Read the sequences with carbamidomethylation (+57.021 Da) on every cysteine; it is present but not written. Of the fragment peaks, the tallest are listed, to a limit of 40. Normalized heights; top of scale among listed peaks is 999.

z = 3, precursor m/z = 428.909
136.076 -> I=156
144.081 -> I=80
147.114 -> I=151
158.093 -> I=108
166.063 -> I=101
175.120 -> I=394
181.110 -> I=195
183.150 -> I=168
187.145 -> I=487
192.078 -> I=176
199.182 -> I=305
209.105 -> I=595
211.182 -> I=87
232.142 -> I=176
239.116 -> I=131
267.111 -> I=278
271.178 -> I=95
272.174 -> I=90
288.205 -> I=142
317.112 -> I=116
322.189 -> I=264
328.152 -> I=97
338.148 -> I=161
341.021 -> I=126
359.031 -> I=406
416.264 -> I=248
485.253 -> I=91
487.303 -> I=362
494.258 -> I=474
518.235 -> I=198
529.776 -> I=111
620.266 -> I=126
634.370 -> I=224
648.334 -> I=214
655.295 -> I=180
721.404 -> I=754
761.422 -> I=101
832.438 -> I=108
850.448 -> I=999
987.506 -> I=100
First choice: ILAHESFAQLR [high, 99%]
Chemical formula: C58H93N17O16; Calculated monoisotopic mass: 1283.6986 Da; Backbone bonds with an ion: 9 of 10; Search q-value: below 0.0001; Protein's organism: Bombyx mori; Neutral mass: 1283.705 Da
Matched peaks: y1 +R (175.12); y2 +L (288.21); y3 +Q (416.26); y4 +A (487.30); y5 +F (634.37); y6 +S (721.40); y7 +E (850.45); y8 +H (987.51); y8(2+) (494.26); y9(2+) +A (529.78); y1-17 (158.09); y2-17 (271.18); y7-18 (832.44); y8-18(2+) (485.25); a2 (199.18); internal AH-28 (181.11); internal AH (209.11); internal HE-28 (239.12); internal HE (267.11); internal LAH (322.19); internal AHE (338.15)

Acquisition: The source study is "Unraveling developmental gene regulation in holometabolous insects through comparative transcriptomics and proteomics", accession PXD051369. Species: Bombyx mori. Sample details: material: whole animal; time: egg, freshly laid (white); stage: egg. The digesting enzyme was trypsin. The mass spectrometer used was Orbitrap Exploris 480, with HCD as the fragmentation method.